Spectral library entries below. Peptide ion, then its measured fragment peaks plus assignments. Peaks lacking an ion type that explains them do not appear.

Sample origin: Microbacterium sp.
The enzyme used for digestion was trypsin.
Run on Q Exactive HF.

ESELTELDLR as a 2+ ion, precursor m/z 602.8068
* 84.045 <17> "Imm-E-H2O"
* 86.097 <100> "Imm-L/I"
* 102.055 <42> "a1"
* 112.088 <2> "Imm-R-NH3"
* 158.092 <4> "y1-NH3"
* 175.119 <30> "y1"
* 187.145 <2> "int LT-CO"
* 189.088 <11> "a2"
* 197.128 <12> "int LT-H2O"
* 199.072 <27> "b2-H2O"
* 215.139 <10> "int LT"
* 217.082 <12> "b2"
* 225.123 <2> "int EL-H2O"
* 231.098 <7> "int TE"
* 243.133 <4> "int EL"
* 288.203 <67> "y2"
* 328.114 <23> "b3-H2O"
* 346.125 <13> "b3"
* 403.230 <11> "y3"
* 516.313 <19> "y4"
* 542.244 <3> "b5-H2O"
* 627.352 <3> "y5-H2O"
* 645.357 <29> "y5"
* 746.405 <68> "y6"
* 859.492 <23> "y7"
P(correct): 99%

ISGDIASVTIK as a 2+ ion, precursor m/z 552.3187
* 86.097 <100> "Imm-L/I"
* 147.113 <3> "y1"
* 173.128 <23> "a2"
* 201.124 <16> "b2"
* 260.088 <3> "int SGD"
* 361.246 <4> "y3"
* 373.169 <4> "b4"
* 618.377 <11> "y6"
* 731.460 <5> "y7"
* 903.514 <16> "y9"
* 990.547 <23> "y10"
P(correct): 99%

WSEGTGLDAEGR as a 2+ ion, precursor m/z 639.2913
* 159.091 <100> "Imm-W"
* 175.119 <12> "y1"
* 232.139 <21> "y2"
* 274.117 <7> "b2"
* 432.219 <22> "y4"
* 547.245 <29> "y5"
* 717.350 <30> "y7"
* 818.395 <10> "y8"
* 875.422 <36> "y9"
* 1004.462 <24> "y10"
* 1091.490 <38> "y11"
P(correct): 99%

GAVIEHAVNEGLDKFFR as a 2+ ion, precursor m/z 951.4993
* 175.119 <28> "y1"
* 181.109 <3> "int HA-CO"
* 209.104 <14> "int HA"
* 228.134 <81> "b3"
* 243.134 <3> "int IE"
* 249.098 <5> "int EH-H2O"
* 267.109 <11> "int EH"
* 313.224 <11> "a4"
* 322.188 <7> "y2"
* 338.144 <9> "int EHA"
* 341.218 <17> "b4"
* 380.193 <7> "int IEH"
* 469.256 <13> "y3"
* 579.327 <20> "a6"
* 597.352 <64> "y4"
* 607.320 <39> "b6"
* 650.363 <14> "a7"
* 678.358 <50> "b7"
* 712.377 <8> "y5"
* 716.871 <7> "y12(2+)"
* 749.435 <3> "a8"
* 777.426 <28> "b8"
* 781.387 <6> "y13(2+)"
* 837.932 <3> "y14(2+)"
* 882.481 <32> "y7"
* 891.471 <10> "b9"
* 942.985 <6> "precursor-NH3(2+)"
* 993.511 <3> "y8-H2O"
* 1011.529 <16> "y8"
* 1020.520 <14> "b10"
* 1077.533 <2> "b11"
* 1108.536 <7> "y9-NH3"
* 1125.568 <61> "y9"
* 1190.621 <3> "b12"
* 1224.637 <74> "y10"
* 1295.674 <100> "y11"
* 1305.649 <17> "b13"
* 1432.732 <64> "y12"
* 1543.775 <6> "y13-H2O"
* 1561.779 <42> "y13"
* 1674.856 <7> "y14"
* 1727.885 <6> "b16"
P(correct): 99%